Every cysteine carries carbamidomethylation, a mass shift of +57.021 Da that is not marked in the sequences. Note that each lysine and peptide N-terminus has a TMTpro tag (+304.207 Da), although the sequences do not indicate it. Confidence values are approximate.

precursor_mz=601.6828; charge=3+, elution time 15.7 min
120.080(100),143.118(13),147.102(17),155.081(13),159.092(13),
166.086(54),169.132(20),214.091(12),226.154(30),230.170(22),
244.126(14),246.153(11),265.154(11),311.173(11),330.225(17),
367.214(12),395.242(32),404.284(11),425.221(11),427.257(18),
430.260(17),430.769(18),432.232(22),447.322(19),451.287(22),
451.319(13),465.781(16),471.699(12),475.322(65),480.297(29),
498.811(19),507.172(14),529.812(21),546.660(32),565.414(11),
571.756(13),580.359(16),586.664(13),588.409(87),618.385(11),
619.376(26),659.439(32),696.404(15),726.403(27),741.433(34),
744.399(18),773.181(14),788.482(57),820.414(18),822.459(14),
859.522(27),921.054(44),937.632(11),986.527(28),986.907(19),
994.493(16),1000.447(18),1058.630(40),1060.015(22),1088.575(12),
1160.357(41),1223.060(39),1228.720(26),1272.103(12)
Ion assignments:
166.09 → y1 +F
265.15 → y2 +V
475.32 → b2 +GL
588.41 → b3 +I
659.44 → b4 +A
788.48 → b5 +E
859.52 → b6 +A
1058.63 → b8 +AQ
1228.72 → b10 +LG
447.32 → a2
311.17 → int. GPVG
427.26 → int. LIAE
120.08 → imm. F
Ranked matches:
#1 GLIAEAAQLGPVGGVF [99%]
Modified residues: only the fixed ones
Molecular formula: C77[13C]7H136N18[15N]2O23
Error: +0.2 ppm
Backbone bonds with an ion: 9 of 15
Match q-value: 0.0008
Species: Homo sapiens
Measured neutral mass: 1802.027 Da
Cleavage: one end was not made by the enzyme
Residues the ladder does not order: G1-L2, A7-Q8, L9-G10, P11-G14

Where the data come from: organism=Homo sapiens. Conditions of this sample: run type: fraction series; material: spinal cord tissue; extract: high-pH reversed-phase peptide fraction; fraction: 05. For digestion, trypsin was used. MS instrument: Orbitrap Astral | fragmentation: HCD.